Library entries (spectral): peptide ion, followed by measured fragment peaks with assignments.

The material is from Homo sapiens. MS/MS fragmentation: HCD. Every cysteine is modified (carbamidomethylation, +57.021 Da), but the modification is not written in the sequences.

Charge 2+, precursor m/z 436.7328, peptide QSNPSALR
110.072  0.031
120.081  0.034
126.055  0.040
129.102  0.049
137.027  0.078
158.093  0.033 (y1-NH3)
170.093  0.114
171.076  0.044
175.119  0.267 (y1)
180.077  0.029
188.103  0.039 (a2)
198.088  0.185 (b2-H2O)
199.072  0.108 (b2-NH3)
210.950  0.089
212.948  0.038
216.098  0.109 (b2)
233.034  0.032
272.166  0.418 (y5++)
288.203  0.107 (y2)
291.155  0.034
295.104  0.126
312.130  0.095 (b3-H2O)
312.162  0.175
313.115  0.085 (b3-NH3)
359.240  0.203 (y3)
410.700  0.044
418.726  0.037
419.220  0.046
419.403  0.030
419.711  0.038
427.728  0.882 (p-H2O++)
446.272  0.279 (y4)
525.315  0.034 (y5-H2O)
543.326  1.000 (y5)
640.347  0.032 (y6-NH3)
657.370  0.496 (y6)
726.382  0.030
741.348  0.042
744.397  0.184 (y7)
755.369  0.086
Reliability: 0.99

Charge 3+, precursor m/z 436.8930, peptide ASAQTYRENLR
101.071  0.040 (imm. Q)
110.071  0.054
113.071  0.047
131.081  0.442 (a2)
141.066  0.045 (b2-H2O)
159.076  0.276 (b2)
175.120  0.098 (y1)
200.103  0.032 (internal-AQ)
212.104  0.036 (b3-H2O)
216.099  0.055
223.156  0.042
251.152  0.034
285.119  0.074
303.129  0.073
338.186  0.036
398.210  0.029
402.252  0.031
425.737  0.038
428.223  0.035
458.235  0.344
476.253  0.192 (y7++)
531.770  0.093 (y8-NH3++)
532.281  0.049
540.283  0.329 (y8++)
541.296  0.035
567.300  0.041
571.331  0.044
575.725  0.036
575.801  0.870 (y9++)
610.311  0.094 (y10-H2O++)
619.232  0.054
619.317  1.000 (y10++)
621.312  0.036
624.321  0.050
624.826  0.054
658.370  0.057
715.373  0.345
833.453  0.032
934.506  0.042
1063.577  0.030
Reliability: 0.99

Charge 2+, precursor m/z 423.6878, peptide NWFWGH
110.072  0.436 (imm. H)
110.078  0.028
112.294  0.025
120.081  0.106 (imm. F)
130.065  0.368
130.073  0.021
132.081  0.056
142.061  0.202
156.077  1.000 (y1)
159.092  0.383 (imm. W)
167.094  0.045
169.076  0.145
170.061  0.038
171.092  0.022
175.086  0.026
187.087  0.058
195.088  0.196 (y2-H2O)
197.464  0.021
199.087  0.157
211.087  0.031
213.099  0.716 (y2)
214.100  0.103 (y2 isotope)
232.113  0.114
238.098  0.052
239.082  0.134
242.092  0.026
256.108  0.230
267.077  0.029
273.135  0.425 (a2)
284.104  0.099 (b2-NH3)
285.086  0.022
301.131  0.037 (b2)
344.141  0.039
382.154  0.037
399.179  0.179 (y3)
417.155  0.041
449.205  0.057
546.246  0.214 (y4)
747.435  0.028
833.051  0.031
Reliability: 0.90

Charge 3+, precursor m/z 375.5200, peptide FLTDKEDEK
120.082  1.000 (imm. F)
129.104  0.325 (y1-H2O)
130.088  0.090 (y1-NH3)
147.114  0.091 (y1)
171.078  0.049
175.121  0.049
187.146  0.030
189.089  0.027 (internal-TD-CO)
199.110  0.038
217.084  0.037 (internal-TD)
222.126  0.051
226.121  0.050
233.167  0.333 (a2)
240.137  0.112
244.132  0.029 (internal-DK)
258.148  0.406 (y2-H2O)
261.162  0.034 (b2)
262.672  0.051
276.158  0.202 (y2)
327.169  0.032
355.165  0.038
373.176  0.091 (y3-H2O)
387.275  0.048
391.187  0.050 (y3)
403.217  0.035
432.705  0.079 (y7++)
438.202  0.027
456.213  0.041
474.226  0.040 (internal-TDKE)
488.204  0.055 (internal-DKED)
502.220  0.060 (y4-H2O)
520.231  0.092 (y4)
524.336  0.082
571.241  0.042
589.253  0.140
648.328  0.110 (y5)
653.380  0.035
702.338  0.040
763.356  0.072 (y6)
864.405  0.032 (y7)
Reliability: 0.99